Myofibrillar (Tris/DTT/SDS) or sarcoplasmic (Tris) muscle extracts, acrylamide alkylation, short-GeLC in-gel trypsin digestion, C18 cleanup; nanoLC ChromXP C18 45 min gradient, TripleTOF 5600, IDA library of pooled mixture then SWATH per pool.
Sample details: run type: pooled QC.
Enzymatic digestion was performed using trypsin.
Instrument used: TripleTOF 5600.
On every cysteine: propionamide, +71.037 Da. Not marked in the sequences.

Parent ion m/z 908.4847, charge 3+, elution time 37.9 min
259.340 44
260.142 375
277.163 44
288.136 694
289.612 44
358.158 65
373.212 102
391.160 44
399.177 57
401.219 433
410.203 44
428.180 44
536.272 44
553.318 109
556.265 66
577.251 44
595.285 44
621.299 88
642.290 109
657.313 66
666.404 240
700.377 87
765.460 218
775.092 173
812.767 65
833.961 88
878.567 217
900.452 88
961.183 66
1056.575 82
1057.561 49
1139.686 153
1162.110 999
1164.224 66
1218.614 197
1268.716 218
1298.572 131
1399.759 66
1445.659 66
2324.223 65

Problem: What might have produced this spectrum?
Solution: CLIPNESKTPGLMENFLVIHQLR 99%

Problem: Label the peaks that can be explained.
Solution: 260.142 (a2) | 277.163 (y4²⁺) | 288.136 (b2) | 391.160 (internal ENF) | 401.219 (b3) | 553.318 (y4) | 595.285 (b5-NH3) | 642.290 (internal PGLMEN) | 666.404 (y5) | 700.377 (y11²⁺) | 765.460 (y6) | 812.767 (y21³⁺) | 833.961 (y14²⁺) | 878.567 (y7) | 1056.575 (y18²⁺) | 1139.686 (y9) | 1162.110 (y20²⁺) | 1218.614 (b21²⁺) | 1268.716 (y10) | 1399.759 (y11)